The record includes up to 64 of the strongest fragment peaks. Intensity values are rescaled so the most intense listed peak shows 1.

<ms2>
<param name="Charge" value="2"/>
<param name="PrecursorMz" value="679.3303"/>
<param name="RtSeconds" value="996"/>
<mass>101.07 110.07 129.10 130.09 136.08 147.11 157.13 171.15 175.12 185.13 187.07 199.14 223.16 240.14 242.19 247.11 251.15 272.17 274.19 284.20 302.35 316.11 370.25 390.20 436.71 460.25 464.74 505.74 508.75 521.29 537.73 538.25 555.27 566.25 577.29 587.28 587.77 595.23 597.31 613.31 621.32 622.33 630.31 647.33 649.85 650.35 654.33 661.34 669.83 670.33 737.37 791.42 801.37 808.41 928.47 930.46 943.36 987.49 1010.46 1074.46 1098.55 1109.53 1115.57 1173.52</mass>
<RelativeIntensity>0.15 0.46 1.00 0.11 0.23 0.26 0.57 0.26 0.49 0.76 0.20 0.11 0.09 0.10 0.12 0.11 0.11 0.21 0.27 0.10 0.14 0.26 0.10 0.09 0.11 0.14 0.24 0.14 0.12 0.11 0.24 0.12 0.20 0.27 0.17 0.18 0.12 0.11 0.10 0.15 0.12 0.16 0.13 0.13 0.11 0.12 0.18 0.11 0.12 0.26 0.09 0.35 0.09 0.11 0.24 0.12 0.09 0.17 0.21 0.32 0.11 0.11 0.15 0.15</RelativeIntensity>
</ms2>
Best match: AIVSDAM(ox)GHGEVR
Probability: 99%
Close rivals: n/a
Mods: oxidation on M7
Chemical formula: C55H92N18O20S
Monoisotopic mass: 1356.6456 Da
Error: +0.3 ppm
Matched intensity: 43%
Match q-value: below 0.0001
Neutral mass: 1356.646 Da
Residues the ladder does not order: A1-I2, S4-D5, G10-E11
Fragment annotation:
- 175.12: y1
- 274.19: y2
- 460.25: y4
- 597.31: y5
- 654.33: y6
- 801.37: y7
- 436.71: y8^2
- 1074.46: y10
- 537.73: y10^2
- 1173.52: y11
- 587.28: y11^2
- 185.13: b2
- 284.20: b3
- 737.37: y7-64
- 808.41: y8-64
- 1010.46: y10-64
- 505.74: y10-64^2
- 1109.53: y11-64
- 555.27: y11-64^2
- 157.13: a2
- 647.33: parent-64^2
- 670.33: parent-18^2
- 110.07: imm. H
Another precursor seems to contribute: DAELHITGGC(cam)KR, charge 2, m/z 678.84; its peaks: b2 187.07, b3 316.11, b5 566.25, y5 577.29, y7 791.42, y8 928.47

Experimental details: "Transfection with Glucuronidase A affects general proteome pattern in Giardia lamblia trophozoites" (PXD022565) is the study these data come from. This one is from Giardia duodenalis assemblage B. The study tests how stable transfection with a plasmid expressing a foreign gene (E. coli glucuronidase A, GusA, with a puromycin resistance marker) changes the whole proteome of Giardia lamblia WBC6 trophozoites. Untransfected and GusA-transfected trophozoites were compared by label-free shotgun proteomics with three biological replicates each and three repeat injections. The peptides come from proteins digested with trypsin. The instrument was Q Exactive HF, and the fragmentation method was HCD.